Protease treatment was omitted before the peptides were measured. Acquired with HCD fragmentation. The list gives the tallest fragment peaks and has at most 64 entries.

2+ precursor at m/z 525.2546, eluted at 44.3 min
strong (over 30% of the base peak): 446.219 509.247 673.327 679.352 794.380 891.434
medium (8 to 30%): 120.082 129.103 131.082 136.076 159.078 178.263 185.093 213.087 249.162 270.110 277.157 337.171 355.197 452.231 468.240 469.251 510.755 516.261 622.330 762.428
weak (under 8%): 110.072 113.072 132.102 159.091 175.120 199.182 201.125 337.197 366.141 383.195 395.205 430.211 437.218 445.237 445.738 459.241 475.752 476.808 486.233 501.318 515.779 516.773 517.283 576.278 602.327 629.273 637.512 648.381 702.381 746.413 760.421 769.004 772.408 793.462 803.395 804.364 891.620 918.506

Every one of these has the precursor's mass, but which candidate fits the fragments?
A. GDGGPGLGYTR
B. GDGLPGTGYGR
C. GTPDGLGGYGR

C, which is GTPDGLGGYGR. b and y ions matched to peaks: 1 for A, 3 for B and 10 for C.

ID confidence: near certain, 99%
Ions assigned: a2 131.082, Imm-Y 136.076, b2 159.078, y1 175.120, int(PD-CO) 185.093, int(PD) 213.087, int(PDG) 270.110, int(PDGL) 383.195, y3 395.205, y9-H2O 2+ 437.218, y9 2+ 446.219, y4 452.231, y5 509.247, y6 622.330, y7 679.352, y8 794.380, y9 891.434